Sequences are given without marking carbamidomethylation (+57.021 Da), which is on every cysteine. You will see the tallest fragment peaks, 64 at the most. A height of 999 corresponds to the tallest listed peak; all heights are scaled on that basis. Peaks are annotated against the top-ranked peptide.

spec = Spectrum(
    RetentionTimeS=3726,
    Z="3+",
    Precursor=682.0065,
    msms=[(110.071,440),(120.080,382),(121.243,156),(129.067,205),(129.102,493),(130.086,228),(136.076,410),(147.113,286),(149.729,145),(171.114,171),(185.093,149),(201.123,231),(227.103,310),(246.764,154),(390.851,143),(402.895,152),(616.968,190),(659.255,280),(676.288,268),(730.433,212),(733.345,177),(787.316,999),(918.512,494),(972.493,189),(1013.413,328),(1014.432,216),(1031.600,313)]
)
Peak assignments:
  147.113 y1
  730.433 y6
  918.512 y8
  1031.600 y9
  659.255 b5
  787.316 b6
  1013.413 b8
  129.102 y1-H2O
  130.086 y1-NH3
  201.123 LS internal
  227.103 PE internal
Hits:
1. ERDEEQPELSTVEELIK (confidence 90%)
Precursor error: -1.5 ppm; Neutral mass: 2042.998 Da

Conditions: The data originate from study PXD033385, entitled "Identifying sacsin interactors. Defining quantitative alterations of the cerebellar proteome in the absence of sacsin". Species listed for the study: Homo sapiens and Mus musculus. Conditions of this sample: strain: C57BL/6; material: cerebellum; genotype: wild type; extract: whole tissue lysate (8 M urea); method: Orbitrap Exploris 480. Proteins were digested with trypsin. Ions fragmented via HCD.